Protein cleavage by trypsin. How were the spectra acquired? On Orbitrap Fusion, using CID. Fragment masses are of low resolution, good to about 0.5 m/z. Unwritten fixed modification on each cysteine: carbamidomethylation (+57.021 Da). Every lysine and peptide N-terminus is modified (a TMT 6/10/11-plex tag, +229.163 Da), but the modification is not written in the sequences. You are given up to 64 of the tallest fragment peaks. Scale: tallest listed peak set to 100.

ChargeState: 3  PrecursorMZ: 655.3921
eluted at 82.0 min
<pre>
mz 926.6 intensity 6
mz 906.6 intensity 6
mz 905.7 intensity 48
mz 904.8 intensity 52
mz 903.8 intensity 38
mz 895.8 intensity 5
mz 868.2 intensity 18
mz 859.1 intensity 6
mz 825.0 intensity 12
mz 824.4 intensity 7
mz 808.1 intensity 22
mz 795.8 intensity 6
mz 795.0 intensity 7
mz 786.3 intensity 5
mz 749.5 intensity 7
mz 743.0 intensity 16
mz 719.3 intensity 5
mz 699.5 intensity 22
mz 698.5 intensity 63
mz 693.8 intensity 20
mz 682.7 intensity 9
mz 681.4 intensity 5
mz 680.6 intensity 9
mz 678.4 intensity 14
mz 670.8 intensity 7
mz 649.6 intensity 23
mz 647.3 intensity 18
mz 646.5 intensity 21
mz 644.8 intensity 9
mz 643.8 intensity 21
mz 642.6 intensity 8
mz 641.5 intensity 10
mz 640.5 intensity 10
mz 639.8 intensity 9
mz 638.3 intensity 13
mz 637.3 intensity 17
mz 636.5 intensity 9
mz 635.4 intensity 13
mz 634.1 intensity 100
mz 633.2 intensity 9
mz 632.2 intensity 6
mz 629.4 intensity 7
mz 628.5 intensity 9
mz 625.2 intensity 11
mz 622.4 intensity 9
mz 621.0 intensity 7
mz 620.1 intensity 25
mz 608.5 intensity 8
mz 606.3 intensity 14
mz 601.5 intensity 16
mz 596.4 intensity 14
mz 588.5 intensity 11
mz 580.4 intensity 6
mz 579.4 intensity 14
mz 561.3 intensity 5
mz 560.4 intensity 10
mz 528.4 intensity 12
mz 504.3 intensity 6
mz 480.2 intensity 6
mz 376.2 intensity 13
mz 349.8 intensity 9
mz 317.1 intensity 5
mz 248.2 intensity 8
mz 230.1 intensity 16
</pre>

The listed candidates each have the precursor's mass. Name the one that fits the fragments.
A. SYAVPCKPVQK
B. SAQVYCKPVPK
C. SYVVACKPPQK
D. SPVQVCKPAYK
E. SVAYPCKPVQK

C, peptide SYVVACKPPQK.

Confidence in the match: confident, 99%
Fragment assignments: 634.1 -> b7(2+); 698.5 -> y4; 649.6 -> parent-H2O(3+); 699.5 -> y4 iso1; 693.8 -> y8(2+); 601.5 -> y3; 743.0 -> y9(2+); 678.4 -> b4; 579.4 -> b3; 376.2 -> y1; 528.4 -> y5(2+); 682.7 -> b8(2+); 349.8 -> y4(2+); 608.5 -> y6(2+); 749.5 -> b5; 795.0 -> b10(2+); 824.4 -> y10(2+); 580.4 -> b3 iso1; 480.2 -> b2; 504.3 -> y2; 317.1 -> b1